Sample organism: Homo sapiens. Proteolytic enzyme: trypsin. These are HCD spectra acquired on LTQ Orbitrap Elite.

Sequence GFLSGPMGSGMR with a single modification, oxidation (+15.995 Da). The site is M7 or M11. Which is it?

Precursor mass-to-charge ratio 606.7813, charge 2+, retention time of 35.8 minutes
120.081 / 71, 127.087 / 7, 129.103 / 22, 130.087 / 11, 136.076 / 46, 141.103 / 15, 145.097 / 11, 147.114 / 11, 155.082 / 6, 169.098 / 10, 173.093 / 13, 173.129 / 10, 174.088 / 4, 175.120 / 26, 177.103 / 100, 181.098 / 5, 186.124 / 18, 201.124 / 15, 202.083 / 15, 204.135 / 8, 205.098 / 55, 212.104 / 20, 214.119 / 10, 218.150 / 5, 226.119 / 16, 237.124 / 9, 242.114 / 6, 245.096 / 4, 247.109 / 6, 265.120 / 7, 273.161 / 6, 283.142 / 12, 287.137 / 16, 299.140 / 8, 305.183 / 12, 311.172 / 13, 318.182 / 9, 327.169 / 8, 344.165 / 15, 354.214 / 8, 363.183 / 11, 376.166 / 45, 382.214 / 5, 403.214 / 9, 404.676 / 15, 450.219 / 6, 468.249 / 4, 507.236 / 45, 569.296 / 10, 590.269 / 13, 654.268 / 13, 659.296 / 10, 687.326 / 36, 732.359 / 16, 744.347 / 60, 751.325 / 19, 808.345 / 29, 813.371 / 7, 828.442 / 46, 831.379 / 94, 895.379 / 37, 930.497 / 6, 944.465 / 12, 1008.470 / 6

The position is M7, as in GFLSGPM[Oxidation]GSGMR. Looking at y3 at 363.183, y4 at 450.219 and y5 at 507.236, the match is with M7, not with M11.

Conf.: very strong, 99%
Ions assigned: imm. F (120.081); y1 (175.120); a2 (177.103); int(GSG) (202.083); b2 (205.098); int(SGP) (242.114); b3 (318.182); y7-CH4SO^2 (344.165); y3 (363.183); y7^2 (376.166); y8^2 (404.676); y4 (450.219); y5 (507.236); y6-CH4SO (590.269); y6 (654.268); y7-CH4SO (687.326); y8-CH4SO (744.347); y7 (751.325); y8 (808.345); y9-CH4SO (831.379); y9 (895.379); y10-CH4SO (944.465); y10 (1008.470)